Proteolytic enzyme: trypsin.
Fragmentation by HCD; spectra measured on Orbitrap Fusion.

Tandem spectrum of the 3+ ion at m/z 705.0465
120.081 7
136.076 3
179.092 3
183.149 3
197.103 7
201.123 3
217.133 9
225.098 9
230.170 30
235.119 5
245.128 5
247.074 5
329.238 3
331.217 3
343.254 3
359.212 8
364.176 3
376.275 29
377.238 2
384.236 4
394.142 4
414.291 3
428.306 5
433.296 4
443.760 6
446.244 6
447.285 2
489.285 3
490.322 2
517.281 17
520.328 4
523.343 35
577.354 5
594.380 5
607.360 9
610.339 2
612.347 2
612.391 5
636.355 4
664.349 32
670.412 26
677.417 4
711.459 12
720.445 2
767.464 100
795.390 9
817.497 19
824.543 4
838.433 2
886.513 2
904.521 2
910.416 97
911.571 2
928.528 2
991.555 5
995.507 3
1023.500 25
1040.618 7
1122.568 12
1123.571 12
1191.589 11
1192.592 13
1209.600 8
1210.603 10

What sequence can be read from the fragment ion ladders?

Precursor m/z 705.0465, charge 3+, neutral mass 2112.118 Da.

From a start of water plus a proton (19.018), the y ions read from the C-terminal end:
y1 376.275: +357.257 = K(+229.16)
y2 523.343: +147.068 = F
y3 670.412: +147.069 = F
y4 767.464: +97.052 = P
y5 904.521: +137.057 = H
y6 991.555: +87.034 = S
Difference between MH+ and the last y ion: 1121.57 = a stretch that the mass alone does not identify

b ions, from the N-terminus, starting at a proton (1.007):
b1 359.212: +358.205 = E with the terminal +229.16
b2 446.244: +87.032 = S
b3 517.281: +71.037 = A
b4 664.349: +147.068 = F
b5 795.390: +131.041 = M
b6 910.416: +115.026 = D
b7 1023.500: +113.084 = L/I
b8 1122.568: +99.068 = V
b9 1209.600: +87.032 = S

[TMT6plex]-ESAFMDIVSHPFFK[TMT6plex] is the matched peptide, and its calculated mass is 2112.112 Da. The mass differences alone cannot distinguish L from I.

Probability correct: 99%
Peak labels: 120.08 [imm F], 197.10 [SH-CO internal], 217.13 [PF-CO internal], 225.10 [SH internal], 230.17 [whole tag], 235.12 [HP internal], 245.13 [PF internal], 247.07 [MD internal], 331.22 [a1], 359.21 [b1], 376.28 [y1], 384.24 [y4^2+], 394.14 [FMD internal], 446.24 [b2], 489.29 [a3], 517.28 [b3], 523.34 [y2], 636.36 [a4], 664.35 [b4], 670.41 [y3], 767.46 [y4], 795.39 [b5], 904.52 [y5], 910.42 [b6], 991.56 [y6], 995.51 [a7], 1023.50 [b7], 1122.57 [b8], 1123.57 [b8 isotope], 1191.59 [b9-H2O], 1192.59 [b9-H2O isotope], 1209.60 [b9], 1210.60 [b9 isotope]